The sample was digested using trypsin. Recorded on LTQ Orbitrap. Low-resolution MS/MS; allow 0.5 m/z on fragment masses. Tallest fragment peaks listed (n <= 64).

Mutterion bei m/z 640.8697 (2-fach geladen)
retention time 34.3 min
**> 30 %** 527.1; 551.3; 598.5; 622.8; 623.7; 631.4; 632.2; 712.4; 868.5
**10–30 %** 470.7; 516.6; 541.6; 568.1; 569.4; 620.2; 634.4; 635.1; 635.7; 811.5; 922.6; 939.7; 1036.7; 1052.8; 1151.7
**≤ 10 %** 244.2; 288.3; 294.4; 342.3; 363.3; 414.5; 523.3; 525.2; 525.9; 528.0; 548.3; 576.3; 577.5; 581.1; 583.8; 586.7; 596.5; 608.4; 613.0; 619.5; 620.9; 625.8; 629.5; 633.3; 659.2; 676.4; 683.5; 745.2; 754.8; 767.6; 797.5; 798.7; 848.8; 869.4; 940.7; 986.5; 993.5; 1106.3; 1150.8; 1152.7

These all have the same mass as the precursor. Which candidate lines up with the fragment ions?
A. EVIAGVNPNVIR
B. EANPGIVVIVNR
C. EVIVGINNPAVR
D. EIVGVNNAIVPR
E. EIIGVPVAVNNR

Option A.

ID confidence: 99%
Assigned peaks: 632.2 [precursor-H2O 2+]; 527.1 [y10 2+]; 712.4 [y6]; 868.5 [y8]; 598.5 [y5]; 551.3 [b6-H2O]; 939.7 [y9]; 569.4 [b6]; 811.5 [y7]; 1151.7 [y11]; 1052.8 [y10]; 922.6 [y9-NH3]; 288.3 [y2]; 993.5 [b10]; 342.3 [b3]; 940.7 [y9 isotope]; 869.4 [y8 isotope]; 1152.7 [y11 isotope]; 683.5 [b7]; 576.3 [y11 2+]